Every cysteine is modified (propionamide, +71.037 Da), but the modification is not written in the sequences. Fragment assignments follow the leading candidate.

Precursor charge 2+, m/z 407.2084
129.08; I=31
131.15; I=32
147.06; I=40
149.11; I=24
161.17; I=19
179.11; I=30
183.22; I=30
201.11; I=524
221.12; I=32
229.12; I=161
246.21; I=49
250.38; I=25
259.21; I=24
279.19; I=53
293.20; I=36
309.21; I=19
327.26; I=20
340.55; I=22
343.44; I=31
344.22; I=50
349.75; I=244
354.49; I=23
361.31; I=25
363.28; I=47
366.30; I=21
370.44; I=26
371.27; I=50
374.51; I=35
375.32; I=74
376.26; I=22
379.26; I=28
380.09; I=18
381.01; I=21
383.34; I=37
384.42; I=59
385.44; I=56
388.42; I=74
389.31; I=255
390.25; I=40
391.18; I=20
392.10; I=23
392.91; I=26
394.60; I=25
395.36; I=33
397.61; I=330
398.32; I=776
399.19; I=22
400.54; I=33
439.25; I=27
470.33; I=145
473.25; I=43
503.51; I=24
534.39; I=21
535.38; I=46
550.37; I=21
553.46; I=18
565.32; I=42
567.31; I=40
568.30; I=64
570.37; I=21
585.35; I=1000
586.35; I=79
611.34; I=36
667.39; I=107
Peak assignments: {"147.06": "y1", "201.11": "a2", "229.12": "b2", "246.21": "y2", "344.22": "b3", "349.75": "y6(2+)", "366.30": "y3-NH3", "383.34": "y3", "398.32": "parent-H2O(2+)", "470.33": "y4", "550.37": "b5-H2O", "567.31": "y5-H2O", "585.35": "y5", "586.35": "y5 isotope", "667.39": "b6"}
Shortlist:
#1 DLDSHVK (confidence 0.99)
Modified residues: none
Chemical formula: C34H56N10O13
Protein: Phosphohexomutase (CD630_23180, Q185J2)
Protein's organism: Clostridioides difficile
Observed mass: 812.402 Da

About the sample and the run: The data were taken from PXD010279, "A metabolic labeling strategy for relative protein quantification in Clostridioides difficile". Taxon: Clostridioides difficile 630. Sample conditions: strain: 630Δerm; material: cells; extract: cytosolic protein fraction; medium: brain heart infusion (BHI) complex medium; time: late exponential phase; internal standard: 15N-labelled cells grown on 15N-CDCM. Proteolytic enzyme: trypsin. Acquisition details: instrument LTQ Orbitrap Velos, fragmentation CID. Fragments were measured at unit resolution, so match them within 0.5 m/z.